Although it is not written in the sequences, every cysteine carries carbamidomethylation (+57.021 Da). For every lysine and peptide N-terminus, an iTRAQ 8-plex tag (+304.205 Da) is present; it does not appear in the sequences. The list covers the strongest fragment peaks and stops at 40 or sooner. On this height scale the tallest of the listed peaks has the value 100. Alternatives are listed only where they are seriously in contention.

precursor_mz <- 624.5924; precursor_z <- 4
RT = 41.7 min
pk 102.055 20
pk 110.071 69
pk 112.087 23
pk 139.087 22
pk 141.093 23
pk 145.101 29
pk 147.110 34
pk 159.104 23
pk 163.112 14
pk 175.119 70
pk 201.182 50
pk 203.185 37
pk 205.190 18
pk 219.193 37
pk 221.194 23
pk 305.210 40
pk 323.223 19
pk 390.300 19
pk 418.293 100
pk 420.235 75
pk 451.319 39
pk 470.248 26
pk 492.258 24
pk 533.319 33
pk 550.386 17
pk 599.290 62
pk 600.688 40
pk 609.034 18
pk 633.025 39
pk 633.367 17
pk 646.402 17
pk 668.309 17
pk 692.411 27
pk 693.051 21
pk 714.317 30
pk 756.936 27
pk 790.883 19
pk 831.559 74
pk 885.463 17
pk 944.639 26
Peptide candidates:
* DILLRPELEELRN(+0.98)EHSAR	firm
Mods: deamidation on N13; Molecular formula: C100[13C]7H179N32[15N]O35; Error: -1.7 ppm; Intensity explained: 42%; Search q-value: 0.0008; Observed mass: 2494.340 Da; Order taken from the database: L4-R5, P6-E9, L11-R12, H15-A17
Peaks accounted for: 420.235 (b1), 175.119 (y1), 110.071 (H immonium), 599.290 (y5), 633.025 (b13^3), 533.319 (b2), 714.317 (y6), 756.936 (b10^2), 692.411 (b9^2), 470.248 (y4), 492.258 (y8^2), 112.087 (R-NH3 immonium), 102.055 (E immonium), 790.883 (y13^2), 646.402 (b3)

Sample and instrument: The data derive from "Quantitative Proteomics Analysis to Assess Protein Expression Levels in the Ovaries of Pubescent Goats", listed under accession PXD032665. Sample organism: Capra hircus. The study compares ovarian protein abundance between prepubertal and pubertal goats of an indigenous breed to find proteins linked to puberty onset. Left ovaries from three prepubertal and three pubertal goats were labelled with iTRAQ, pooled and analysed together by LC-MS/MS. Experimental condition: strain: Anhui white goat; material: ovary; itraq mix: prepubertal and pubertal ovaries. The sample was digested using trypsin. Measured on Q Exactive HF.